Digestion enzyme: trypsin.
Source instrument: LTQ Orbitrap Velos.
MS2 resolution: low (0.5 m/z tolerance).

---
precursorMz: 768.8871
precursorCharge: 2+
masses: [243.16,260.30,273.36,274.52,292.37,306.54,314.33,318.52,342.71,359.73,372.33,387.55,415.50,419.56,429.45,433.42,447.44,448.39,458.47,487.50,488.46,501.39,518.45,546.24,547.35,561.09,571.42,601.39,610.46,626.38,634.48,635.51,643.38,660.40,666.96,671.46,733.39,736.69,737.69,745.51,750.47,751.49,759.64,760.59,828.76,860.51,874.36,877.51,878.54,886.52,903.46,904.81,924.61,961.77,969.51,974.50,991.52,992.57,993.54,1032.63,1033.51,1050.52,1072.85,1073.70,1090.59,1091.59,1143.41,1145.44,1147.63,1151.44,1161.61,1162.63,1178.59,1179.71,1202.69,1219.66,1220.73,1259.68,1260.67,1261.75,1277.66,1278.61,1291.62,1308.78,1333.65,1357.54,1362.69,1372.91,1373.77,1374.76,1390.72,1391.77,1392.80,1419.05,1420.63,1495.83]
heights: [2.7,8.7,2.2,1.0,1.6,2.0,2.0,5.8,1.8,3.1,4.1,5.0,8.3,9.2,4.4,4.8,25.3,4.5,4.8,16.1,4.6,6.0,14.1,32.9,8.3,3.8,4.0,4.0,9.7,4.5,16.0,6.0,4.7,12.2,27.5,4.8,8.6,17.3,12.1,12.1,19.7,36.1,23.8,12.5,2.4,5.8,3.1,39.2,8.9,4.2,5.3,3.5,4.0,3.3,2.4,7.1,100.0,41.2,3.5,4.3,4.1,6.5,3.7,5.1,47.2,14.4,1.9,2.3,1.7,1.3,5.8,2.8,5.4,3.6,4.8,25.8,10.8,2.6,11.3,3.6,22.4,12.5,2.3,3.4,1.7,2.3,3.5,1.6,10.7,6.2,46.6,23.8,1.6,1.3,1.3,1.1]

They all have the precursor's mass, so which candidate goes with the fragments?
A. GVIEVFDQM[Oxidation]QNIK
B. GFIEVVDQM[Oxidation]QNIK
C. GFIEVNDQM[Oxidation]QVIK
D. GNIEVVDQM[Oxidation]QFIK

C: GFIEVNDQM[Oxidation]QVIK. Tally of matched b and y ions: 5 for A, 12 for B, 19 for C and 4 for D.

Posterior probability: 99%
Annotated peaks: {"y2-NH3": 243.16, "y2": 260.30, "b4": 447.44, "b4 M+1": 448.39, "y4 or y8-H2O++": 487.50, "a5": 518.45, "b5 or y9++": 546.24, "y10++": 610.46, "y5": 634.48, "y5 M+1": 635.51, "b6-NH3": 643.38, "b6": 660.40, "y11++": 666.96, "y6-NH3": 745.51, "y7-NH3": 860.51, "y7": 877.51, "y7 M+1": 878.54, "b8-NH3": 886.52, "b8": 903.46, "y8-NH3": 974.50, "y8": 991.52, "y8 M+1": 992.57, "b9-H2O": 1032.63, "b9": 1050.52, "y9": 1090.59, "y9 M+1": 1091.59, "b10-NH3": 1161.61, "b10-NH3 M+1": 1162.63, "b10": 1178.59, "b10 M+1": 1179.71, "y10-NH3": 1202.69, "y10": 1219.66, "y10 M+1": 1220.73, "b11-H2O": 1259.68, "b11-NH3": 1260.67, "b11-NH3 M+1": 1261.75, "b11": 1277.66, "b11 M+1": 1278.61, "a12": 1362.69, "b12-NH3": 1373.77, "b12-NH3 M+1": 1374.76, "b12": 1390.72, "b12 M+1": 1391.77}